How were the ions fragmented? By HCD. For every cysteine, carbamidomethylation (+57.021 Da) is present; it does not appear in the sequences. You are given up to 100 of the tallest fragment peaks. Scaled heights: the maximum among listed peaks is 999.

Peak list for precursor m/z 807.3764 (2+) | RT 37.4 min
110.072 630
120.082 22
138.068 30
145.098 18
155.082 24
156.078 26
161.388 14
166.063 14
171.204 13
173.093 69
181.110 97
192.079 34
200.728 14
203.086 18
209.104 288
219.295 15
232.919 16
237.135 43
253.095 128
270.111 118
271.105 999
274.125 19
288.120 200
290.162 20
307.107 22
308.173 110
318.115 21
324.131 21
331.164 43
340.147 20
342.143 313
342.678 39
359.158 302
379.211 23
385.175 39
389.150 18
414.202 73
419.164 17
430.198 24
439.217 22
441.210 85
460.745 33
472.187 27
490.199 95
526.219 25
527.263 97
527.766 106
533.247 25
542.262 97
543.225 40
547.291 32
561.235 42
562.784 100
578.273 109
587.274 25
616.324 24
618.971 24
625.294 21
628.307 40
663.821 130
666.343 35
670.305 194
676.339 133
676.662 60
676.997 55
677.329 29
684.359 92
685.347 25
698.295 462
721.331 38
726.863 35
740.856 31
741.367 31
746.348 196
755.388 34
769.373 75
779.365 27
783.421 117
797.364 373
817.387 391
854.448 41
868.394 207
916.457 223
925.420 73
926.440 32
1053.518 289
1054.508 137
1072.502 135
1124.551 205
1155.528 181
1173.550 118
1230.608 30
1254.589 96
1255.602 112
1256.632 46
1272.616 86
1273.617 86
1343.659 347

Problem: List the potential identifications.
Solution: ATDAMAHVAGFTVAHD
Certainty: 99%

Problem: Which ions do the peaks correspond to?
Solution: 271.105: y(2), 342.143: y(3), 441.210: y(4), 542.262: y(5), 746.348: y(7), 817.387: y(8), 916.457: y(9), 1053.518: y(10), 527.263: y(10)^2, 1124.551: y(11), 562.784: y(11)^2, 1255.602: y(12), 628.307: y(12)^2, 663.821: y(13)^2, 721.331: y(14)^2, 173.093: b(2), 288.120: b(3), 359.158: b(4), 490.199: b(5), 561.235: b(6), 698.295: b(7), 797.364: b(8), 868.394: b(9), 925.420: b(10), 1072.502: b(11), 1173.550: b(12), 587.274: b(12)^2, 1272.616: b(13), 1343.659: b(14), 740.856: b(15)^2, 253.095: y(2)-H2O, 324.131: y(3)-H2O, 155.082: b(2)-H2O, 270.111: b(3)-H2O, 472.187: b(5)-H2O, 543.225: b(6)-H2O, 779.365: b(8)-H2O, 1155.528: b(12)-H2O, 578.273: b(12)-H2O^2, 1254.589: b(13)-H2O, 145.098: a(2), 331.164: a(4), 670.305: a(7), 769.373: a(8), 181.110: int AH-CO, 203.086: int AM, 209.104: int AH, 237.135: int HV, 274.125: int AMA, 308.173: int AHV, 318.115: int DAM, 340.147: int MAH, 379.211: int AHVA, 389.150: int DAMA, 419.164: int TDAM, 439.217: int MAHV, 110.072: imm. H, 120.082: imm. F, 527.766: y(10)^2+i, 1273.617: b(13)+i

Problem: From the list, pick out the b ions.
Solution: b2, b3, b4, b5, b6, b7, b8, b9, b10, b11, b12, b13, b14 and b15.